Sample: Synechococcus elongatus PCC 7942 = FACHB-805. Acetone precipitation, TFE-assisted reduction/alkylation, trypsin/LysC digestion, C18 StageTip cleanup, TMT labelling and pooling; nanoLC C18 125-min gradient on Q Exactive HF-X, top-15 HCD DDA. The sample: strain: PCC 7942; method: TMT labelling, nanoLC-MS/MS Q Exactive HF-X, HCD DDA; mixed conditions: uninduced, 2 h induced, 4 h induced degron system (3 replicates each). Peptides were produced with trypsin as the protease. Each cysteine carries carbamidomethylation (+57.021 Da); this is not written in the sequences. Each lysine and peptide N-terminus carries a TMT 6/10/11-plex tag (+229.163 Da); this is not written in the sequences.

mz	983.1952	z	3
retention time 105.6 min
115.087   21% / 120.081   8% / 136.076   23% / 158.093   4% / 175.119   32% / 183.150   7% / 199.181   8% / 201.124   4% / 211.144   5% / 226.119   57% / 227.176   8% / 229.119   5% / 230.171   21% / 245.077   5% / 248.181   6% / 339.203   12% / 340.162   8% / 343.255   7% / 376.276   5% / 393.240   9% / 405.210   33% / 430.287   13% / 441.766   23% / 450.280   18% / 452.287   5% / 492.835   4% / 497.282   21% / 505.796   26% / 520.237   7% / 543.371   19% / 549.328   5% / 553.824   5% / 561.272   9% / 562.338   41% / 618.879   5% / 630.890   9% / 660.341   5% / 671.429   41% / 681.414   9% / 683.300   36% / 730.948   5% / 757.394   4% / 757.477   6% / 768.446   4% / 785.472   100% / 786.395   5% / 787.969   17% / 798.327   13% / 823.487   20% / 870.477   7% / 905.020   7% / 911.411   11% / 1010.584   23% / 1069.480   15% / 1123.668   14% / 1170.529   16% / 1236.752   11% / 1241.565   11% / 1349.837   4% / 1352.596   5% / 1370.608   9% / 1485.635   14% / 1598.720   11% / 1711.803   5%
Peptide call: TVLQNPQLLILDEATSALDYDTER
P(correct): 0.90
Formula: C126[13C]4H212N31[15N]O45; Theoretical neutral mass: 2946.5389 Da; Precursor neutral mass: 2946.564 Da; Residues whose order the peaks leave open: T1-V2, P6-Q7, S16-A17, T22-E23
Ions assigned:
- 175.119: y1
- 405.210: y3
- 520.237: y4
- 683.300: y5
- 798.327: y6
- 911.411: y7
- 1069.480: y9
- 1170.529: y10
- 1241.565: y11
- 1370.608: y12
- 1485.635: y13
- 1598.720: y14
- 1711.803: y15
- 430.287: b2
- 543.371: b3
- 671.429: b4
- 785.472: b5
- 1010.584: b7
- 1123.668: b8
- 1236.752: b9
- 1349.837: b10
- 158.093: y1-NH3
- 1352.596: y12-H2O
- 768.446: b5-NH3
- 757.477: a5
- 199.181: internal LL-CO
- 201.124: internal LD-CO
- 226.119: internal PQ
- 227.176: internal LL
- 229.119: internal LD
- 245.077: internal DE
- 339.203: internal PQL
- 340.162: internal QNP
- 452.287: internal PQLL
- 136.076: immonium Y
- 230.171: whole tag